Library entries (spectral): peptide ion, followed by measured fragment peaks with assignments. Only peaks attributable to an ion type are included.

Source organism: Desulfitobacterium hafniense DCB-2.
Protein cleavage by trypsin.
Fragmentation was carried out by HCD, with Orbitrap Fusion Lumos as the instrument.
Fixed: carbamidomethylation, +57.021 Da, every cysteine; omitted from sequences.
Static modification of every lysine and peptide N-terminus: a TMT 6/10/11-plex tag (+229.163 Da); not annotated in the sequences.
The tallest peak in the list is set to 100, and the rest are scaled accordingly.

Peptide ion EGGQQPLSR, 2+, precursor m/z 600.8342
- mz: 101.071, int: 6 [imm. Q]
- mz: 112.087, int: 7 [imm. R-NH3]
- mz: 158.093, int: 13 [y1-NH3]
- mz: 175.120, int: 48 [y1]
- mz: 230.171, int: 46 [intact tag]
- mz: 245.126, int: 12 [y2-NH3]
- mz: 262.152, int: 14 [y2]
- mz: 298.177, int: 7 [int PLS]
- mz: 331.219, int: 17 [a1]
- mz: 359.215, int: 25 [b1]
- mz: 371.170, int: 6 [int GGQQ]
- mz: 416.237, int: 12 [b2]
- mz: 455.264, int: 26 [y4-NH3]
- mz: 472.290, int: 29 [y4]
- mz: 473.258, int: 22 [b3]
- mz: 591.829, int: 16 [p-H2O²⁺]
- mz: 592.321, int: 6 [p-NH3²⁺]
- mz: 701.381, int: 37 [a5]
- mz: 729.376, int: 100 [b5]
- mz: 785.429, int: 9 [y7]
- mz: 842.451, int: 63 [y8]
- mz: 911.518, int: 9 [a7]
- mz: 939.515, int: 7 [b7]
Match confidence: confident

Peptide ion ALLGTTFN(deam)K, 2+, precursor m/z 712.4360
- mz: 230.171, int: 100 [intact tag]
- mz: 273.214, int: 31 [a1]
- mz: 301.209, int: 75 [b1]
- mz: 376.278, int: 71 [y1]
- mz: 386.299, int: 22 [a2]
- mz: 414.294, int: 76 [b2]
- mz: 491.306, int: 16 [y2]
- mz: 499.384, int: 10 [a3]
- mz: 527.379, int: 33 [b3]
- mz: 584.401, int: 22 [b4]
- mz: 638.375, int: 18 [y3]
- mz: 657.454, int: 8 [a5]
- mz: 667.439, int: 3 [b5-H2O]
- mz: 685.450, int: 16 [b5]
- mz: 703.431, int: 7 [p-H2O²⁺]
- mz: 739.424, int: 18 [y4]
- mz: 758.502, int: 4 [a6]
- mz: 768.487, int: 6 [b6-H2O]
- mz: 786.498, int: 11 [b6]
- mz: 840.472, int: 12 [y5]
- mz: 879.484, int: 4 [y6-H2O]
- mz: 897.494, int: 44 [y6]
- mz: 905.572, int: 3 [a7]
- mz: 915.556, int: 3 [b7-H2O]
- mz: 933.567, int: 5 [b7]
- mz: 992.568, int: 3 [y7-H2O]
- mz: 1010.579, int: 29 [y7]
- mz: 1030.584, int: 3 [b8-H2O]
- mz: 1048.595, int: 29 [b8]
- mz: 1123.664, int: 19 [y8]
Match confidence: confident

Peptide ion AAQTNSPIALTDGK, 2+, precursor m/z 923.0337
- mz: 183.150, int: 10 [int PI-CO]
- mz: 200.104, int: 3 [int AQ]
- mz: 211.145, int: 6 [int PI]
- mz: 230.172, int: 100 [intact tag]
- mz: 273.214, int: 26 [a1]
- mz: 282.183, int: 11 [int PIA]
- mz: 298.178, int: 3 [int SPI]
- mz: 301.209, int: 46 [b1]
- mz: 344.252, int: 17 [a2]
- mz: 369.216, int: 4 [int SPIA]
- mz: 372.247, int: 44 [b2]
- mz: 376.278, int: 12 [y1]
- mz: 433.301, int: 98 [y2]
- mz: 472.312, int: 17 [a3]
- mz: 500.307, int: 47 [b3]
- mz: 548.329, int: 17 [y3]
- mz: 557.329, int: 5 [y9-NH3²⁺]
- mz: 573.360, int: 9 [a4]
- mz: 583.345, int: 4 [b4-H2O]
- mz: 601.355, int: 20 [b4]
- mz: 649.377, int: 25 [y4]
- mz: 687.404, int: 9 [a5]
- mz: 697.389, int: 5 [b5-H2O]
- mz: 715.399, int: 36 [b5]
- mz: 762.462, int: 17 [y5]
- mz: 774.437, int: 20 [a6]
- mz: 784.421, int: 11 [b6-H2O]
- mz: 802.432, int: 33 [b6]
- mz: 833.500, int: 23 [y6]
- mz: 899.486, int: 3 [b7]
- mz: 946.584, int: 3 [y7]
- mz: 984.575, int: 7 [a8]
- mz: 995.547, int: 4 [b8-NH3]
- mz: 1012.571, int: 12 [b8]
- mz: 1013.573, int: 14 [b8 isotope]
- mz: 1043.638, int: 17 [y8]
- mz: 1066.585, int: 3 [b9-NH3]
- mz: 1067.585, int: 3 [b9-NH3 isotope]
- mz: 1083.608, int: 10 [b9]
- mz: 1130.670, int: 6 [y9]
- mz: 1196.693, int: 3 [b10]
- mz: 1244.714, int: 3 [y10]
Match confidence: confident

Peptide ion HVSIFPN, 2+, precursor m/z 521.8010
- mz: 110.072, int: 3 [imm. H]
- mz: 120.082, int: 27 [imm. F]
- mz: 133.062, int: 10 [y1]
- mz: 212.104, int: 1 [y2-H2O]
- mz: 213.088, int: 23 [y2-NH3]
- mz: 217.135, int: 4 [int FP-CO]
- mz: 230.115, int: 100 [y2]
- mz: 230.172, int: 26 [intact tag]
- mz: 245.130, int: 2 [int FP]
- mz: 324.707, int: 1 [b4-H2O²⁺]
- mz: 333.712, int: 1 [b4²⁺]
- mz: 339.236, int: 10 [a1]
- mz: 367.231, int: 50 [b1]
- mz: 377.184, int: 4 [y3]
- mz: 438.306, int: 5 [a2]
- mz: 466.300, int: 34 [b2]
- mz: 525.338, int: 6 [a3]
- mz: 535.322, int: 34 [b3-H2O]
- mz: 553.333, int: 82 [b3]
- mz: 638.422, int: 20 [a4]
- mz: 648.407, int: 19 [b4-H2O]
- mz: 666.417, int: 30 [b4]
- mz: 785.491, int: 10 [a5]
- mz: 813.486, int: 9 [b5]
Match confidence: confident

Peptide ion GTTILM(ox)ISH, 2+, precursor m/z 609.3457
- mz: 110.072, int: 47 [imm. H]
- mz: 156.078, int: 100 [y1]
- mz: 225.100, int: 30 [y2-H2O]
- mz: 230.172, int: 9 [intact tag]
- mz: 233.133, int: 2 [int LM(ox)-CO]
- mz: 243.110, int: 49 [y2]
- mz: 261.128, int: 4 [int LM(ox)]
- mz: 287.193, int: 4 [b1]
- mz: 356.195, int: 4 [y3]
- mz: 360.247, int: 3 [a2]
- mz: 388.242, int: 11 [b2]
- mz: 439.233, int: 3 [y4-CH4SO]
- mz: 461.295, int: 8 [a3]
- mz: 471.280, int: 6 [b3-H2O]
- mz: 489.290, int: 42 [b3]
- mz: 552.318, int: 2 [y5-CH4SO]
- mz: 574.380, int: 33 [a4]
- mz: 577.346, int: 7 [p-CH4SO²⁺]
- mz: 584.364, int: 6 [b4-H2O]
- mz: 602.375, int: 90 [b4]
- mz: 687.464, int: 9 [a5]
- mz: 697.447, int: 2 [b5-H2O]
- mz: 715.459, int: 85 [b5]
- mz: 798.496, int: 46 [b6-CH4SO]
- mz: 862.494, int: 26 [b6]
- mz: 911.580, int: 10 [b7-CH4SO]
- mz: 975.579, int: 3 [b7]
- mz: 998.612, int: 8 [b8-CH4SO]
- mz: 1062.612, int: 3 [b8]
Match confidence: confident

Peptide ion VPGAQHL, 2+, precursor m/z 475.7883
- mz: 101.072, int: 7 [imm. Q]
- mz: 110.072, int: 100 [imm. H]
- mz: 155.083, int: 5 [int PG]
- mz: 200.104, int: 1 [int AQ]
- mz: 226.120, int: 10 [y4-NH3²⁺]
- mz: 230.172, int: 41 [intact tag]
- mz: 251.152, int: 13 [y2-H2O]
- mz: 266.127, int: 2 [int QH]
- mz: 269.163, int: 41 [y2]
- mz: 301.246, int: 35 [a1]
- mz: 329.241, int: 89 [b1]
- mz: 354.180, int: 19 [int PGAQ]
- mz: 379.212, int: 2 [y3-H2O]
- mz: 380.196, int: 4 [y3-NH3]
- mz: 401.728, int: 2 [b6-NH3²⁺]
- mz: 410.241, int: 3 [b6²⁺]
- mz: 426.295, int: 2 [b2]
- mz: 455.322, int: 2 [a3]
- mz: 467.275, int: 2 [p-NH3²⁺]
- mz: 483.317, int: 44 [b3]
- mz: 491.240, int: 5 [int PGAQH]
- mz: 525.282, int: 1 [y5]
- mz: 526.359, int: 27 [a4]
- mz: 554.354, int: 67 [b4]
- mz: 605.309, int: 4 [y6-NH3]
- mz: 622.335, int: 11 [y6]
- mz: 654.419, int: 24 [a5]
- mz: 682.414, int: 65 [b5]
Match confidence: confident